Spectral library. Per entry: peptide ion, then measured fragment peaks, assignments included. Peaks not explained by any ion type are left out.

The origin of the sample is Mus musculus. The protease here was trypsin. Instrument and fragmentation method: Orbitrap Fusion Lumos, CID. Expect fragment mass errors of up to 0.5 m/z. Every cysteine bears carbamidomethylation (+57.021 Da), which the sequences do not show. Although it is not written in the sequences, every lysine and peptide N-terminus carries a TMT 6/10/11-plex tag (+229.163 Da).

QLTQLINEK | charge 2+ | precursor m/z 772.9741
330.21: 16 <a1>
358.21: 34 <b1>
376.26: 44 <y1>
471.25: 28 <b2>
505.25: 15 <y2>
544.35: 12 <a3>
572.24: 28 <b3>
619.36: 53 <y3>
700.46: 43 <b4>
732.51: 55 <y4>
764.13: 100 <prec-H2O^2>
813.54: 49 <b5>
845.45: 33 <y5>
926.54: 39 <b6>
956.63: 17 <y6-NH3>
973.48: 22 <y6>
1040.53: 13 <b7>
1074.57: 53 <y7>
1169.55: 40 <b8>
1187.64: 51 <y8>
1188.61: 12 <y8+i>
P(correct): 99%

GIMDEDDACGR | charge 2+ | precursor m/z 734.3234
287.24: 6 <b1>
372.28: 9 <a2>
375.16: 4 <y3-NH3>
400.23: 13 <b2>
446.11: 6 <y4-NH3>
463.18: 86 <y4>
464.12: 6 <y4+i>
531.22: 10 <b3>
578.15: 61 <y5>
579.20: 5 <y5+i>
646.28: 65 <b4>
647.22: 6 <b4+i>
693.29: 14 <y6>
725.37: 9 <prec-H2O^2>
775.36: 10 <b5>
804.23: 4 <y7-H2O>
822.26: 49 <y7>
823.25: 7 <y7+i>
872.36: 9 <b6-H2O>
890.40: 68 <b6>
891.49: 5 <b6+i>
937.31: 13 <y8>
1005.37: 100 <b7>
1006.41: 11 <b7+i>
1068.31: 21 <y9>
1076.41: 15 <b8>
1181.47: 5 <y10>
1236.42: 9 <b9>
1293.53: 7 <b10>
P(correct): 99%

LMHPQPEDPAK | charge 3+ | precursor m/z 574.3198
272.69: 2 <y3^2>
354.84: 3 <b4^2>
376.25: 4 <y1>
418.84: 100 <b5^2>
434.17: 3 <y6-H2O^2>
443.33: 52 <y6^2>
447.26: 3 <y2>
474.28: 6 <b2>
475.14: 1 <b2+i>
531.69: 5 <b7^2>
544.35: 60 <y3>
545.30: 12 <y3+i>
555.73: 38 <y8^2>
583.26: 4 <a3>
589.34: 49 <b8^2>
611.28: 71 <b3>
612.22: 14 <b3+i>
659.33: 12 <y4>
660.29: 5 <y4+i>
673.46: 2 <b10^2>
788.41: 1 <y5>
836.42: 35 <b5>
837.42: 8 <b5+i>
885.47: 63 <y6>
886.41: 22 <y6+i>
P(correct): 99%